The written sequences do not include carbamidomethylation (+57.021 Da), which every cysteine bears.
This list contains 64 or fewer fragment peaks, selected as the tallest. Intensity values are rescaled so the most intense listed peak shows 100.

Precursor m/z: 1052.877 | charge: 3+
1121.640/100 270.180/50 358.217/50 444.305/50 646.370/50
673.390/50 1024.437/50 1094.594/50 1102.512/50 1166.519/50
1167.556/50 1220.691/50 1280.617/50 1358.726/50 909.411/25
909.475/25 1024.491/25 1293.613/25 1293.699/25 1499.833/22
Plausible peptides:
1) IALERPDINVVAINDPFIAADYAAYM(ox)FK, 0.90
Intensity explained: 53%
Bond coverage: 7 of 27
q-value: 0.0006
Order not shown by the fragments: I1-V10, I13-I18, Y22-Y25, M26-K28
Peak identities: 1121.64: b10, 270.18: internal VVA, 646.37: b12^2, 1024.44: y8, 1102.51: y10-CH4SO, 1166.52: y10, 1220.69: b11, 1358.73: b25^2, 909.41: y7

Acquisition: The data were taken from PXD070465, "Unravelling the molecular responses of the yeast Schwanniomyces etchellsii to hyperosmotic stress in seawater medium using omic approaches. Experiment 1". Sample conditions: organism: Schwanniomyces etchellsii; strain: CECT 11406; material: yeast cells. Proteins were digested with trypsin. The instrument used was TripleTOF 6600+.